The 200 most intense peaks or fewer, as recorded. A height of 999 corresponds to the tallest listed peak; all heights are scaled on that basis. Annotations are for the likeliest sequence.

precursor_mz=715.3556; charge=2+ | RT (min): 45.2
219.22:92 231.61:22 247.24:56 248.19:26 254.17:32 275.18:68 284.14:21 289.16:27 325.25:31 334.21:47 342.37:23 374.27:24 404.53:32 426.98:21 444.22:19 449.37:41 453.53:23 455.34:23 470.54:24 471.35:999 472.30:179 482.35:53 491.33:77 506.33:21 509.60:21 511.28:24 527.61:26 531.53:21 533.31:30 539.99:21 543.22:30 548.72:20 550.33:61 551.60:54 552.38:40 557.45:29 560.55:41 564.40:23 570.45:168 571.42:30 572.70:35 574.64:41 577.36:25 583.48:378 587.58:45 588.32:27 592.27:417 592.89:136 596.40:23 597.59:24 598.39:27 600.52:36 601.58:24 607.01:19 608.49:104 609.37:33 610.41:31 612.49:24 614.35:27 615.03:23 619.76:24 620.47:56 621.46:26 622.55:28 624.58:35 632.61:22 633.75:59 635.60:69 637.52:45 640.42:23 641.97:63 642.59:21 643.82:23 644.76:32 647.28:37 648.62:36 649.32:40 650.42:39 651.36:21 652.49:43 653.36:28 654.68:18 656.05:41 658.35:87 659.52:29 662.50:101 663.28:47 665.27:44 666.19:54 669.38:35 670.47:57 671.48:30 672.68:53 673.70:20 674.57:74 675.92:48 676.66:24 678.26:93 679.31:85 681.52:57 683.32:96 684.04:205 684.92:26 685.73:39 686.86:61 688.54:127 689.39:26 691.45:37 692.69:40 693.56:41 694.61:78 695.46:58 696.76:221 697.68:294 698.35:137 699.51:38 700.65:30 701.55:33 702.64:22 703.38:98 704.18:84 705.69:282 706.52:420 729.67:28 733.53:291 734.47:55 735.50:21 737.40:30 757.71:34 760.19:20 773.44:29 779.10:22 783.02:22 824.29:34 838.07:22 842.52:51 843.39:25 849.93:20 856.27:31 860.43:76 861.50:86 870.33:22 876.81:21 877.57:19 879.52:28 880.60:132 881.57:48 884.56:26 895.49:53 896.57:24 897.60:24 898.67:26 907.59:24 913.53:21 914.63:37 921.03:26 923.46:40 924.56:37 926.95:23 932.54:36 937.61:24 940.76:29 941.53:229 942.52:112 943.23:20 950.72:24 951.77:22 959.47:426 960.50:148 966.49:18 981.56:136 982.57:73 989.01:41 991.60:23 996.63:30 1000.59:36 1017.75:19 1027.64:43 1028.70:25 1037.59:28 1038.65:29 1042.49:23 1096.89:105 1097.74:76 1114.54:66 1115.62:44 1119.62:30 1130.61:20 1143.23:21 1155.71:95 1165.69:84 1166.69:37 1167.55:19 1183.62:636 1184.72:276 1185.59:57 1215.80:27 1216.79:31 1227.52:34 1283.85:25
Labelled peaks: 471.35 y5+; 1183.62 y11+; 959.47 b8+; 706.52 p-H2O++; 592.27 y11++; 583.48 y11-H2O++; 733.53 y7+; 1184.72 y11+ isotope; 941.53 b8-H2O+; 472.30 y5+ isotope; 570.45 y6+; 960.50 b8+ isotope; 981.56 y9+; 880.60 y8+; 942.52 b8-H2O+ isotope; 1155.71 b10+; 219.22 a2+; 1165.69 y11-H2O+; 860.43 b7+; 982.57 y9+ isotope; 275.18 y3+; 550.33 b5+; 247.24 b2+; 734.47 y7+ isotope; 881.57 y8+ isotope; 334.21 b3+; 449.37 b4+; 571.42 y6+ isotope; 374.27 y4+
Proposed peptide: FVSDTM[+15.9949]YVPVGAK [99%]
Modified residues: oxidation on M6
Elemental formula: C65H100N14O20S
Calculated mass: 1428.6959 Da

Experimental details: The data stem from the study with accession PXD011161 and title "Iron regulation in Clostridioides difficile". The sample derives from Clostridioides difficile 050-P50-2011. Protein digestion was performed with trypsin. The instrument in this experiment was LTQ Orbitrap Elite; ions were fragmented by CID. Expect fragment mass errors of up to 0.5 m/z.